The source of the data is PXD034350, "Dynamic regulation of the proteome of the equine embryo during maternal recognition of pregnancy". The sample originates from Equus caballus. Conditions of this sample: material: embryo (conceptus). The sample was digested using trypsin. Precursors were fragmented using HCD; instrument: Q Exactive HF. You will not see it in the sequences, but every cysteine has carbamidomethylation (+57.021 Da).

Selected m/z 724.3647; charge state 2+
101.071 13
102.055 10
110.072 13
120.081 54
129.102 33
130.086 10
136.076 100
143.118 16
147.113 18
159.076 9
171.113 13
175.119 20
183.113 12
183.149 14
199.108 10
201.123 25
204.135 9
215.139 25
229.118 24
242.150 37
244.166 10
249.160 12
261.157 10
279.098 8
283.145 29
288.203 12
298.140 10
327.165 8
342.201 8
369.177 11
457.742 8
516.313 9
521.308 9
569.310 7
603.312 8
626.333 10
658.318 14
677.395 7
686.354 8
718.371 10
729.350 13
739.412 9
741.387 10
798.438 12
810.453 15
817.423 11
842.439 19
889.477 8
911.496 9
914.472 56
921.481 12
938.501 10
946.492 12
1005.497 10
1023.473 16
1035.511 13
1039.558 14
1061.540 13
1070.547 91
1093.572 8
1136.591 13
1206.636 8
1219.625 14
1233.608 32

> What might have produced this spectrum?
- EVSAFPWDVEIR (99%)

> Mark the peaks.
914.472  y7+
120.081  immonium F
201.123  a2+
229.118  b2+
175.119  y1+
1219.625  y10+
1061.540  y8+
288.203  y2+
817.423  y6+
369.177  b4-H2O+
298.140  b3-H2O+
102.055  a1+
516.313  y4+
457.742  y7++
342.201  internal VEI

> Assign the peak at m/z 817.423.
What appears at m/z 817.423 is y6+, namely the last 6 residues (WDVEIR), charge 1+.

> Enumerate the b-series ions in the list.
b2.

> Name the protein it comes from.
Xylulose kinase (XYLB, A0A3Q2KS71), residues 398 to 409.